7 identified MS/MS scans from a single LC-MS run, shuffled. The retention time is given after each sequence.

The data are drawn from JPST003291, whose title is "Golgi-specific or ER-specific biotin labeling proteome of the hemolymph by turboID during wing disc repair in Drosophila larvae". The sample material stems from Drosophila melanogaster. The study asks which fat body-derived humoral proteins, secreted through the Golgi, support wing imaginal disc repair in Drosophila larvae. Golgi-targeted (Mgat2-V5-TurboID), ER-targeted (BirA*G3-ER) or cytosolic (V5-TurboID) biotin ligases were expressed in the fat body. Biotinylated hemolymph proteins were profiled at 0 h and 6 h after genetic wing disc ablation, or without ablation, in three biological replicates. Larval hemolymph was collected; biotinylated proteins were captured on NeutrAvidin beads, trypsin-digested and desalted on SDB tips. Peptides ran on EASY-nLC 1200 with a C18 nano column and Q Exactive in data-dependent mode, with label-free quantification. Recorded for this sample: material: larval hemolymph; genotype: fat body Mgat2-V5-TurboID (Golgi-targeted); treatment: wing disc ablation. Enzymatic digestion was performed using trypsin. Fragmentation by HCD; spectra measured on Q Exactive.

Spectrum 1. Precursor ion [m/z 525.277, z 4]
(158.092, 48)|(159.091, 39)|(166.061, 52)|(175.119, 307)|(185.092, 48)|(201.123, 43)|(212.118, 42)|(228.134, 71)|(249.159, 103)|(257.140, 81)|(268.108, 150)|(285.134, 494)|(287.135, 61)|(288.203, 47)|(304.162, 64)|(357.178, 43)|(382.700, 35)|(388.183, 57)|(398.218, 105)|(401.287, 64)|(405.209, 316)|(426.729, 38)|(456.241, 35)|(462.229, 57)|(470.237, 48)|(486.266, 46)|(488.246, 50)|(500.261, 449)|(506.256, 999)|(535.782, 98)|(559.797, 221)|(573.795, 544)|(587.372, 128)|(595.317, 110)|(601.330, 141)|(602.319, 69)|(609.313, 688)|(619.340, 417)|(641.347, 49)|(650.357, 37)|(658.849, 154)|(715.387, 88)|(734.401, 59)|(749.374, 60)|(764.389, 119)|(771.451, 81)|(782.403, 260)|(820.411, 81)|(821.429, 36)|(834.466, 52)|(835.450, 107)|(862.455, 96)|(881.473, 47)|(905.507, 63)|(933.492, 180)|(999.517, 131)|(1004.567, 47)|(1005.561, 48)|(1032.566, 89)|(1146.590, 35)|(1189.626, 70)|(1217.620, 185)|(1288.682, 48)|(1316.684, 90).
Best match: FHLSRPFNFAVYLTTER
Estimated confidence: firm
Annotated peaks: y1-NH3 158.092, y1 175.119, internal LS 201.123, a2 257.140, b2 285.134, y2-NH3 287.135, y2 304.162, y6-H2O(2+) 382.700, y3-NH3 388.183, b3 398.218, y3 405.209, y4-H2O 488.246, b8(2+) 500.261, y4 506.256, b9(2+) 573.795, y5-H2O 601.330, y5-NH3 602.319, b10(2+) 609.313, y5 619.340, b5 641.347, b11(2+) 658.849, y6-H2O 764.389, y6 782.403, y7 881.473, b8 999.517, b9 1146.590, a10 1189.626, b10 1217.620, b11 1316.684
Eluted at 44.2 min

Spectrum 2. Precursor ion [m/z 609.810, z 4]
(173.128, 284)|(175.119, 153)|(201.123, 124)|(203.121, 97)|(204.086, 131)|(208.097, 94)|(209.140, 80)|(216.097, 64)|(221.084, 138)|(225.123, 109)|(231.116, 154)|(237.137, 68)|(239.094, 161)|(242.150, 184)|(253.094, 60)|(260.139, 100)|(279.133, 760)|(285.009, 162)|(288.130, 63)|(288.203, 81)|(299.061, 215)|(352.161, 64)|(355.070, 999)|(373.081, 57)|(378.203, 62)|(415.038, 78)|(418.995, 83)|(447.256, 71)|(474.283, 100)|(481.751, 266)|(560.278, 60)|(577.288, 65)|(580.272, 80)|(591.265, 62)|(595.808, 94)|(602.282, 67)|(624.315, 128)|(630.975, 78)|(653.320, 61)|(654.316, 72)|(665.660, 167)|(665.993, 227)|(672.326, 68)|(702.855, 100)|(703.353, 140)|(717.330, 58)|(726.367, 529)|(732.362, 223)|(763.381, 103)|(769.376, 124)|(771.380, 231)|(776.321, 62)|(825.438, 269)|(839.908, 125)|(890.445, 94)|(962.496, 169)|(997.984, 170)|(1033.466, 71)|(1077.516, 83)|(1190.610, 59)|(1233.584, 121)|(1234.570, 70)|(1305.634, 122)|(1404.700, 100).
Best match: LQSLSQTHHVDIDHVDHWLR
Estimated confidence: firm
Annotated peaks: y1 175.119, b2-NH3 225.123, b2 242.150, y2 288.203, internal HVD 352.161, y3 474.283, y7(2+) 481.751, y13(3+) 560.278, y9(2+) 595.808, y10(2+) 653.320, y16(3+) 665.660, y16(3+) isotope 665.993, y11(2+) 702.855, y17(3+) 703.353, y5 726.367, y18(3+) 732.362, y12(2+) 771.380, y6 825.438, y13(2+) 839.908, y14(2+) 890.445, y7 962.496, y16(2+) 997.984, y8 1077.516, y9 1190.610, y10 1305.634, y11 1404.700
Eluted at 28.2 min

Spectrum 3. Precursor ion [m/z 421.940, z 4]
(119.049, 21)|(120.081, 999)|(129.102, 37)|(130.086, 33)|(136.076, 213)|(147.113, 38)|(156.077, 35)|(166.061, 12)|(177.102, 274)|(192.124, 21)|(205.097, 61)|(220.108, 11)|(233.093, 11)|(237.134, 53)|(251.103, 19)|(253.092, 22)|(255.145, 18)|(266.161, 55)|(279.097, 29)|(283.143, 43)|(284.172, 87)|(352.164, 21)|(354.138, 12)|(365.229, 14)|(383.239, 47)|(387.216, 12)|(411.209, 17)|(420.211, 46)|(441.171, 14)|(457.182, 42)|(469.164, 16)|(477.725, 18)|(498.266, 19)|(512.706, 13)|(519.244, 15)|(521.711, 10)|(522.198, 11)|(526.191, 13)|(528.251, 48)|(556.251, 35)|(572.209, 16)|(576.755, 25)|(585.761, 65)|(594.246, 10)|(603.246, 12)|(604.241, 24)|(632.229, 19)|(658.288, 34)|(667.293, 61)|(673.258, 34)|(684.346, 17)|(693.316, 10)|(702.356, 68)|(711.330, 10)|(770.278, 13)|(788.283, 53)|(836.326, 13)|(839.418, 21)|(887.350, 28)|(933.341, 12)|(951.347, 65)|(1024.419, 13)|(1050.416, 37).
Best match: FGFYDTDHGFDVHK
Estimated confidence: firm
Annotated peaks: immonium F 120.081, y1-H2O 129.102, y1-NH3 130.086, immonium Y 136.076, y1 147.113, a2 177.102, y3(2+) 192.124, b2 205.097, internal VH 237.134, internal YD-CO 251.103, internal DH 253.092, y2-H2O 266.161, internal YD 279.097, y2 284.172, b3 352.164, internal TDH 354.138, y3-H2O 365.229, y3 383.239, y7-H2O(2+) 411.209, y7(2+) 420.211, internal DHGF 457.182, internal DTDH 469.164, y8(2+) 477.725, y4 498.266, y9-H2O(2+) 519.244, y9(2+) 528.251, y10-H2O(2+) 576.755, y10(2+) 585.761, b10(2+) 594.246, y11-H2O(2+) 658.288, y11(2+) 667.293, y6-H2O 684.346, y6 702.356, y7 839.418
Eluted at 29.1 min

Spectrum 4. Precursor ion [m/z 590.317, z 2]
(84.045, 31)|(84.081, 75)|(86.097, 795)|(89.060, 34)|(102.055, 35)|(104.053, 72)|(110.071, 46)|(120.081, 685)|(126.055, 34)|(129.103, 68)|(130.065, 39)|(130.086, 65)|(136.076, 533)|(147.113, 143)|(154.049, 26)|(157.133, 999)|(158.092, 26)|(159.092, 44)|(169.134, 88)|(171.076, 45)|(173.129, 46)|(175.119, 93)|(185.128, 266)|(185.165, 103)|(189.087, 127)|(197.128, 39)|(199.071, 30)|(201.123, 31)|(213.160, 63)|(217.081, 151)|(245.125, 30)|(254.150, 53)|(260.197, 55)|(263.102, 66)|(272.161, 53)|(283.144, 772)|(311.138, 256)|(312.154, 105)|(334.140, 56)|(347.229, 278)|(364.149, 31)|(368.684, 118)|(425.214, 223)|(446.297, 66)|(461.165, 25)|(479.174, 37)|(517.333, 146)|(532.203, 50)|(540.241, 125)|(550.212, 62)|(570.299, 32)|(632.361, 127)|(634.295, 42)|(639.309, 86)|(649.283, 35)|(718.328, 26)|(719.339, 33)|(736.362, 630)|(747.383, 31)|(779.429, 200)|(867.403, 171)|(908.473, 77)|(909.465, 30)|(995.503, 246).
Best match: ALSEFDAVSLK
Estimated confidence: firm
Annotated peaks: immonium E-H2O 84.045, immonium K-NH3 84.081, immonium L/I 86.097, immonium E 102.055, immonium F 120.081, y1-H2O 129.103, y1-NH3 130.086, y1 147.113, a2 157.133, internal LS-CO 173.129, b2 185.128, internal SE-CO 189.087, internal SE-H2O 199.071, internal LS 201.123, internal SE 217.081, b3-H2O 254.150, y2 260.197, internal FD 263.102, b3 272.161, internal FDA 334.140, y3 347.229, internal SEF 364.149, y4 446.297, internal SEFD 479.174, y5 517.333, y6 632.361, y7 779.429, y8 908.473, y9 995.503
Likely interfering peptide: FYMPVDYSR/2 at m/z 589.27, with y1 175.119, b2 311.138, y3 425.214, y4 540.241, y5 639.309, y6 736.362, y7 867.403
Eluted at 31.1 min

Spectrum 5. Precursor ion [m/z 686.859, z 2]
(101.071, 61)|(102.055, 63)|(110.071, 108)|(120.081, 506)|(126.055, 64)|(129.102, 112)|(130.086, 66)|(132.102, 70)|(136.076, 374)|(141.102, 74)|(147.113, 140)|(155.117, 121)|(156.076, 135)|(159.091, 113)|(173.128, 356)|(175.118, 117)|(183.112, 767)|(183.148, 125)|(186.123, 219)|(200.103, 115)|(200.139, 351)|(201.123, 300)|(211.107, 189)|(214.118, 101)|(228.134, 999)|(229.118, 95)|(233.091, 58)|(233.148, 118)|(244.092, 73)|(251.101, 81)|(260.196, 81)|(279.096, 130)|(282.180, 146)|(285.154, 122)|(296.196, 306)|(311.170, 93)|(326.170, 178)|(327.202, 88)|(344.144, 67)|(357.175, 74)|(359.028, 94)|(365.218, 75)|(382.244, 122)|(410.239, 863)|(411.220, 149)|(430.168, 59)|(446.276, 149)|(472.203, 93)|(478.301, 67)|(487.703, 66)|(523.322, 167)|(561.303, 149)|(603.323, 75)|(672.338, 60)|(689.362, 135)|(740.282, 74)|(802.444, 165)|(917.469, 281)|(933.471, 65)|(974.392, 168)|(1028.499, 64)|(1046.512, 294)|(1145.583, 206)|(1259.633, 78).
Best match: INVEDIQDWLK
Estimated confidence: firm
Annotated peaks: immonium Q 101.071, immonium E 102.055, y1-H2O 129.102, y1-NH3 130.086, y1 147.113, immonium W 159.091, a2 200.139, b2-NH3 211.107, b2 228.134, y2 260.196, b3 327.202, internal VED 344.144, internal DIQ 357.175, y3 446.276, internal DIQD 472.203, y4 561.303, y5-NH3 672.338, y5 689.362, y6 802.444, y7 917.469, y8-H2O 1028.499, y8 1046.512, y9 1145.583, y10 1259.633
Eluted at 47.8 min

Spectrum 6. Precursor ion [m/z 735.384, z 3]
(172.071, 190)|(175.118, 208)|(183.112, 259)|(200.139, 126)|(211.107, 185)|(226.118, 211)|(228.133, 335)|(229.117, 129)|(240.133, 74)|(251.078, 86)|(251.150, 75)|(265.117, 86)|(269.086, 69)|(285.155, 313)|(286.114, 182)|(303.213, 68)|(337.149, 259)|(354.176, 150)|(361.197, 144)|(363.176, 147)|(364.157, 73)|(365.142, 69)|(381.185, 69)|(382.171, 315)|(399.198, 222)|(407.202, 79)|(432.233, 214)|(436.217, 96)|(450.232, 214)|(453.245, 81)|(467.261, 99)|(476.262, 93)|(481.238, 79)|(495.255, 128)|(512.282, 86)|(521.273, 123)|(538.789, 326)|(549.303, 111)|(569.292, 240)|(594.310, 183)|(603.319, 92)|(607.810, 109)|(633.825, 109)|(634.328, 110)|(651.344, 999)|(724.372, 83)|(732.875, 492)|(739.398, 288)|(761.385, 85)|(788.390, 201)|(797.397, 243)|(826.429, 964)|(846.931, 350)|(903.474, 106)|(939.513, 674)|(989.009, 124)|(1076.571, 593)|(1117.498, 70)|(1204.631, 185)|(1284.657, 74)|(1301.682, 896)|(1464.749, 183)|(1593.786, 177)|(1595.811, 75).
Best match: LNGNLVEYPQHLSGLHAWR
Estimated confidence: firm
Annotated peaks: internal NG 172.071, y1 175.118, a2 200.139, b2-NH3 211.107, internal PQ 226.118, b2 228.133, internal VE 229.117, internal HL 251.150, b3 285.155, internal NGN 286.114, y2 361.197, internal PQH 363.176, b4-H2O 381.185, b4-NH3 382.171, b4 399.198, y3 432.233, internal PQHL 476.262, b5-NH3 495.255, b5 512.282, y9(2+) 538.789, y4 569.292, y10-NH3(2+) 594.310, y11(2+) 651.344, b13-H2O(2+) 724.372, y12(2+) 732.875, y6 739.398, y13-H2O(2+) 788.390, y13(2+) 797.397, y7 826.429, y14(2+) 846.931, y8 939.513, y17(2+) 989.009, y9 1076.571, y10 1204.631, y11-NH3 1284.657, y11 1301.682, y12 1464.749, y13 1593.786
Eluted at 34.1 min

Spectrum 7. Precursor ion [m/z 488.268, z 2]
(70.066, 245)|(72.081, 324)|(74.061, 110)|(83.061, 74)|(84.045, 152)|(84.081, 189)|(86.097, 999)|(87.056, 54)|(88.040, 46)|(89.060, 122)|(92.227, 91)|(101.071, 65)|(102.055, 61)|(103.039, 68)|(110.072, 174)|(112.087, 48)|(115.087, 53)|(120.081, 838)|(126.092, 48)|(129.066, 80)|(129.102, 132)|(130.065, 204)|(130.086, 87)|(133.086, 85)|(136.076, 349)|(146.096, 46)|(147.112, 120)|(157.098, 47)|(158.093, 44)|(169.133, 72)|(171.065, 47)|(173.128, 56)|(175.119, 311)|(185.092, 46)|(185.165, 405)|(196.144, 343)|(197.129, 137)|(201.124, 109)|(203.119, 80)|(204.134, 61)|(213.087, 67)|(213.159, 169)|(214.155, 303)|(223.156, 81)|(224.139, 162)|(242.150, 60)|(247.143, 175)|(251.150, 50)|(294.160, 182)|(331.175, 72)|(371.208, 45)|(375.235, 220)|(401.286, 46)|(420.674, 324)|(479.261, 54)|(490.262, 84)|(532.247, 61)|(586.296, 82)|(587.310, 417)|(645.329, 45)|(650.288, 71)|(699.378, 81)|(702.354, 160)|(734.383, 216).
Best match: QIFPDISR
Estimated confidence: firm
Annotated peaks: immonium P 70.066, immonium Q-NH3 84.045, immonium L/I 86.097, immonium D 88.040, a1 101.071, immonium R-NH3 112.087, immonium F 120.081, y1-NH3 158.093, internal IS-CO 173.128, y1 175.119, internal PD-CO 185.092, internal IS 201.124, internal PD 213.087, a2 214.155, b2-H2O 224.139, b2 242.150, y5(2+) 294.160, b3-H2O 371.208, y3 375.235, p-H2O(2+) 479.261, y4 490.262, y5 587.310, y6 734.383
Eluted at 27.7 min